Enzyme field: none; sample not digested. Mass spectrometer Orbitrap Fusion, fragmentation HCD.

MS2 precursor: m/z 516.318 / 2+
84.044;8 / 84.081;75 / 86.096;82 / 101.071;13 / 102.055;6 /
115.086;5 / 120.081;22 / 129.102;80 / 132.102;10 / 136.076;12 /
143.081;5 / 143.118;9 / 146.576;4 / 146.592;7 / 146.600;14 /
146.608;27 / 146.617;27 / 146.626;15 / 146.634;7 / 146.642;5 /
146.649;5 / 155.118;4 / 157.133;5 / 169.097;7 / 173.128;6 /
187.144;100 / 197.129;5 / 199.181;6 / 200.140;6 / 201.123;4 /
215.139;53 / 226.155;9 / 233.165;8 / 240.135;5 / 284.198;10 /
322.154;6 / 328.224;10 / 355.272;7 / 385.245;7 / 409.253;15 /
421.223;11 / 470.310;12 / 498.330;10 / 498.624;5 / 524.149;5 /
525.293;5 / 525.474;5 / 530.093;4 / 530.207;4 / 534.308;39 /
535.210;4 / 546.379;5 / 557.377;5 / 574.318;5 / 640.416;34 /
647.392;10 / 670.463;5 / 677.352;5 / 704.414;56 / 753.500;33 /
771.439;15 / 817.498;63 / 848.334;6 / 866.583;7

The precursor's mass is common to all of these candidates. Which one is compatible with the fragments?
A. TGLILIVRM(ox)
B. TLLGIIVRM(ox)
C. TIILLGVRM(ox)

B.

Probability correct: 98%
Ions assigned:
immonium L/I 86.096
y1-64 102.055
a2 187.144
b2-18 197.129
b2 215.139
internal LLG 284.198
y2 322.154
b3 328.224
b4 385.245
y7^2 409.253
y3 421.223
y4-64 470.310
b5 498.330
y4 534.308
y6-64 640.416
y5 647.392
y6 704.414
y7-64 753.500
y7 817.498
b8 866.583